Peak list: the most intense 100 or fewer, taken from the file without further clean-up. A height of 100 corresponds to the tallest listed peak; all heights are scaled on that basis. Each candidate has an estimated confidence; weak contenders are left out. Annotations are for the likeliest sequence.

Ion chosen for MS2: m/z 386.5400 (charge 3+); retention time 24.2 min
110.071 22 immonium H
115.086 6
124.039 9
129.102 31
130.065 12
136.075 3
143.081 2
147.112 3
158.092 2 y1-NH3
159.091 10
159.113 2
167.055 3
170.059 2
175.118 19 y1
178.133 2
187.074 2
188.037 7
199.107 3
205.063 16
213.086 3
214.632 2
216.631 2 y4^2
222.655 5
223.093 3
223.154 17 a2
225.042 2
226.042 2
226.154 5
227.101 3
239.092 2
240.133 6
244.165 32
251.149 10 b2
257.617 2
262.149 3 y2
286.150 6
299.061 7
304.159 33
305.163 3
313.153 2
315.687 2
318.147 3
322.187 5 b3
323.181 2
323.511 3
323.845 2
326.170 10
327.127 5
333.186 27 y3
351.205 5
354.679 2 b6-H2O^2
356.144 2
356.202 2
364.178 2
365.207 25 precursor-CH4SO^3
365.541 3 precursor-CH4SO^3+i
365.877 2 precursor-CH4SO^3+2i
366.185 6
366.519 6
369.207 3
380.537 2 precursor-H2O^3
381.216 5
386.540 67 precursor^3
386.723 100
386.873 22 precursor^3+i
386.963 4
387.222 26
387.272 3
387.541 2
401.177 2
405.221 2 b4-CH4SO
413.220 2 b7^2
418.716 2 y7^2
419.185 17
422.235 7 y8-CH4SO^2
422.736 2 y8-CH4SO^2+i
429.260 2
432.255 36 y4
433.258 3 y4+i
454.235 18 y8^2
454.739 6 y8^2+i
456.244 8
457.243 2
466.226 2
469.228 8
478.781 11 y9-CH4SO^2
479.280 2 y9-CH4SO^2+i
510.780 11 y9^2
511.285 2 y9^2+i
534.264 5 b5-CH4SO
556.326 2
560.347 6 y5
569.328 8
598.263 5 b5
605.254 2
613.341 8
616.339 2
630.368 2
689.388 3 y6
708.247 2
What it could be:
* HIAM[+15.9949]EKVASR - secure, 99%
PTMs: oxidation on M4
Elemental formula: C48H84N16O15S
Calculated mass: 1156.6023 Da
Precursor mass error: -3.5 ppm
Share of listed intensity explained: 42%
Bond coverage: 9 of 9
Precursor neutral mass: 1156.598 Da

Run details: Material from Homo sapiens was analysed. Digestion enzyme: trypsin. Tandem mass spectra were obtained by HCD.